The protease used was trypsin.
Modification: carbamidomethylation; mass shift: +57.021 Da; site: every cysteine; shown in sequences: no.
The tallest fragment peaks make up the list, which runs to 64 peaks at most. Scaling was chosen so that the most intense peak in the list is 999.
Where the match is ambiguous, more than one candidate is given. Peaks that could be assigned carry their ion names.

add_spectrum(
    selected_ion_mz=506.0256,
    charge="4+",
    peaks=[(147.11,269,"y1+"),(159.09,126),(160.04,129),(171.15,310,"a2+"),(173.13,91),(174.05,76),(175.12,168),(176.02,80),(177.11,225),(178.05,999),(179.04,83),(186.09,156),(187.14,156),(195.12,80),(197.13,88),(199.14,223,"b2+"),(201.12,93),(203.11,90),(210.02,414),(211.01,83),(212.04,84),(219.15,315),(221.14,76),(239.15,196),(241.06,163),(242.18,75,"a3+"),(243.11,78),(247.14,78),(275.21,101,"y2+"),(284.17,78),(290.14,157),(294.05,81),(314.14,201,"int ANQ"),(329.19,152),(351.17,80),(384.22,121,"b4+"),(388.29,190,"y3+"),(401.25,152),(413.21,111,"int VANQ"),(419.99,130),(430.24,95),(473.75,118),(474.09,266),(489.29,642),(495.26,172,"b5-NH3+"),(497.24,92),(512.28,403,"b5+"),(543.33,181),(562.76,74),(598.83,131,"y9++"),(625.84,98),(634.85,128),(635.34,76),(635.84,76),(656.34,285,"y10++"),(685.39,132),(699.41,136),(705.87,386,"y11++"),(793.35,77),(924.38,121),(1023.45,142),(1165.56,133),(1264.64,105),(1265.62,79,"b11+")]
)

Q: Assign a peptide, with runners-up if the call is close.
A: VVANQVVDNYYRPDLKK
Confidence in the match: confident

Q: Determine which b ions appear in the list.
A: b2, b4, b5 and b11.

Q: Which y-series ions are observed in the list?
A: y1, y2, y3, y9, y10 and y11.

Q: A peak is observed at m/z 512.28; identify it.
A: Peak m/z 512.28 -> b5+: the first 5 residues (VVANQ), charge 1+.